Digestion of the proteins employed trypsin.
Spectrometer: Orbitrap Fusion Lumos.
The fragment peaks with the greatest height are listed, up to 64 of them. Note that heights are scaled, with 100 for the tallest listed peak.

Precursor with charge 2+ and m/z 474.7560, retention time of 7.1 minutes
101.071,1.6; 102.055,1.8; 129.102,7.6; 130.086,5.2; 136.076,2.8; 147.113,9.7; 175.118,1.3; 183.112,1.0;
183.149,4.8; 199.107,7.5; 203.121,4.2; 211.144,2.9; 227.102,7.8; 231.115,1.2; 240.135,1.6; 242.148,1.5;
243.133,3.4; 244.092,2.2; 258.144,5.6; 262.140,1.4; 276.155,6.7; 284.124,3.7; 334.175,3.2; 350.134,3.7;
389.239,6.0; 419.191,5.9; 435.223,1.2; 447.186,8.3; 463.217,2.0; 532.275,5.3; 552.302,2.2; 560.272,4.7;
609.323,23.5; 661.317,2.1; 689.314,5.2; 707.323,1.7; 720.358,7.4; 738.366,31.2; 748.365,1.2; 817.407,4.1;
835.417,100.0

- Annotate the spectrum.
  102.055 is imm E, 129.102 is y1-H2O, 130.086 is y1-NH3, 136.076 is imm Y, 147.113 is y1, 183.149 is a2, 199.107 is internal-PE-CO, 211.144 is b2, 227.102 is internal-PE, 243.133 is internal-LE, 258.144 is y2-H2O, 276.155 is y2, 284.124 is internal-PEG, 334.175 is internal-GYL, 350.134 is internal-EGY, 389.239 is y3, 447.186 is internal-PEGY, 463.217 is internal-EGYL, 532.275 is a5, 552.302 is y4, 560.272 is b5, 609.323 is y5, 689.314 is internal-PEGYLE, 720.358 is y6-H2O, 738.366 is y6, 817.407 is y7-H2O, 835.417 is y7

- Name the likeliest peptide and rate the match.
  LPEGYLEK
Match probability: 99%